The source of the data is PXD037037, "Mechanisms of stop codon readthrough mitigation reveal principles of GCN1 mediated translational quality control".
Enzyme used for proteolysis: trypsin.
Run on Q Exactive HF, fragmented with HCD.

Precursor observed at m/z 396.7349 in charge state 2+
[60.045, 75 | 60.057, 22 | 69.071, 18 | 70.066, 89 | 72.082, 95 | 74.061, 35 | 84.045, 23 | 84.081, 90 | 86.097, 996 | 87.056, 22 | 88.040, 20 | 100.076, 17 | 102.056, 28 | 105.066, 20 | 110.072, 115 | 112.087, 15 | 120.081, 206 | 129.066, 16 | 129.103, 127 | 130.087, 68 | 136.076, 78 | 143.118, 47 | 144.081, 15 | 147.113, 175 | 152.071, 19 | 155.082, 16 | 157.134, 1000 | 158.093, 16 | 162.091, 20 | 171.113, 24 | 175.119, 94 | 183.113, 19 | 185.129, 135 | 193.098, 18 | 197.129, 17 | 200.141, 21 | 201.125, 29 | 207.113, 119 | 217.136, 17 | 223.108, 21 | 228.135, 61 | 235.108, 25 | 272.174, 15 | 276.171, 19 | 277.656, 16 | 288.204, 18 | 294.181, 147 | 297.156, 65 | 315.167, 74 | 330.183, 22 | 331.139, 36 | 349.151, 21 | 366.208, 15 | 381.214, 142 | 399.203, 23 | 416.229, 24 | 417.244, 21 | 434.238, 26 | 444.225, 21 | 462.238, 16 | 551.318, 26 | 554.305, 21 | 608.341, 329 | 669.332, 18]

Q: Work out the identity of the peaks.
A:
Imm-S	60.045
Imm-K-NH3	84.081
Imm-L/I	86.097
Imm-F	120.081
y1-H2O+	129.103
y1-NH3+	130.087
int(IG-CO)	143.118
y1+	147.113
a2+	157.134
int(IG)	171.113
int(IS-H2O)	183.113
b2+	185.129
int(IS)	201.125
int(SF-CO)	207.113
int(IGG)	228.135
int(SF)	235.108
y2-H2O+	276.171
y2+	294.181
int(GGIS)	315.167
y3+	381.214
y5+	551.318
y6+	608.341

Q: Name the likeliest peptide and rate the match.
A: AIGGISFK (95%)

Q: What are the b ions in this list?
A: b2.

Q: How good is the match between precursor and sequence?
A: The deviation from the calculated m/z of 396.7343 is +1.4 ppm.

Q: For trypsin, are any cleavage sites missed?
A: No site was missed.

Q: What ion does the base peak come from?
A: m/z: 157.134 | Ion: a2+ | Description: the first 2 residues (AI), charge 1+, minus CO